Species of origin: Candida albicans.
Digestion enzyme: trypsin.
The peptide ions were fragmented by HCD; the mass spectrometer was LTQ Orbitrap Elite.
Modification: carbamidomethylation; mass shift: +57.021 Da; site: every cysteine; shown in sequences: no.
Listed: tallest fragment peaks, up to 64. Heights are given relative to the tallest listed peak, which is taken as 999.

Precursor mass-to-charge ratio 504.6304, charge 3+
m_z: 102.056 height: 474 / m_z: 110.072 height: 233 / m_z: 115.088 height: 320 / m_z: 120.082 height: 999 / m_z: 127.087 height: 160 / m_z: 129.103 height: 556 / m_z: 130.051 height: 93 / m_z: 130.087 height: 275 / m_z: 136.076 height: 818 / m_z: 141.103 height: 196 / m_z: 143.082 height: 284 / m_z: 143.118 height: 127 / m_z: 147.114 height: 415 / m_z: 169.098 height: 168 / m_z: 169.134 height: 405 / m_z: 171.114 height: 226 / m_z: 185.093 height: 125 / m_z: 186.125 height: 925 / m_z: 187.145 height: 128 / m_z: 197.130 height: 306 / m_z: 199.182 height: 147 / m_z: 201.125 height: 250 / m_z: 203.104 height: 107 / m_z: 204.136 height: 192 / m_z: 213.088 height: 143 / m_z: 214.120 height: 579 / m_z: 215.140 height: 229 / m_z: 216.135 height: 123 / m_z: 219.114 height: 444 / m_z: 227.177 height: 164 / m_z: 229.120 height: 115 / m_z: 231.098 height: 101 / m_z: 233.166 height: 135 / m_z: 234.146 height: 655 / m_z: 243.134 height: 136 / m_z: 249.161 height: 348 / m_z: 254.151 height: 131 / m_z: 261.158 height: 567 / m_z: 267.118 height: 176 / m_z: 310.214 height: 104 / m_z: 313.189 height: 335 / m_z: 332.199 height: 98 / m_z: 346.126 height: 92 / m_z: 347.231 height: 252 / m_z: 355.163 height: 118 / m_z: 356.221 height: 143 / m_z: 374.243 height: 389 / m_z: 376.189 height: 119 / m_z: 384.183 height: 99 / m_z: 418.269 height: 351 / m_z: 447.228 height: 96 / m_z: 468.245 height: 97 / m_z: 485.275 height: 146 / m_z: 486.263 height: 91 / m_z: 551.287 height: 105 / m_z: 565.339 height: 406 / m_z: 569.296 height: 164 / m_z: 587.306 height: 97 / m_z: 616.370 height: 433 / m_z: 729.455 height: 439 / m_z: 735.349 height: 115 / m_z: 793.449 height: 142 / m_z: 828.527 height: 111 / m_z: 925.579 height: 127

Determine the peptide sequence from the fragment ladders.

Precursor m/z 504.6304 at 3+ works out to 1510.869 Da neutral mass.

The y ions, taken from the C-terminus, build up from water plus a proton (19.018):
y1 147.114: +128.096 = K
y2 204.136: +57.022 = G
y3 261.158: +57.022 = G
y4 374.243: +113.085 = L/I
y6 616.370: +242.127 = tentatively E + L/I, or K + N, order unknown
y7 729.455: +113.085 = L/I
y8 828.527: +99.072 = V
y9 925.579: +97.052 = P
MH+ exceeds the last y ion by 586.30, corresponding to a gap, not read here

b ladder from the N-terminus, baseline proton = 1.007:
b2 143.082: +142.075 = possibly A + A
b ion 486.263: +343.181 = a gap, not read here
b ion 587.306: +101.043 = T

From these steps alone: (142.075 Da)(343.181 Da)TPVL(242.127 Da)LGGK. L stands for leucine or isoleucine, which have the same mass.

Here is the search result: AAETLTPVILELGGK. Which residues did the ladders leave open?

The gap of 142.075 is AA, calculated 142.074.
The gap of 343.181 is ETL, calculated 343.174.
The gap of 242.127 is LE, calculated 242.127.
Whole peptide: calculated 1510.861 Da, measured 1510.869.

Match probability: 0.99
Ion assignments:
imm E	102.056
a2	115.088
y1-H2O	129.103
y1-NH3	130.087
b2	143.082
y1	147.114
y2-H2O	186.125
y2	204.136
y3	261.158
internal-PVI	310.214
b4-H2O	355.163
y7-H2O(2+)	356.221
y4	374.243
b5-H2O	468.245
y5-H2O	485.275
b5	486.263
b6-H2O	569.296
b6	587.306
y6	616.370
y7	729.455
y8	828.527
y9	925.579
Probable co-eluting peptide: NVVATTEDLFALSK [z=3] - b2 214.120, y2 234.146, b3 313.189, y3 347.231, y4 418.269, y5 565.339, y7 793.449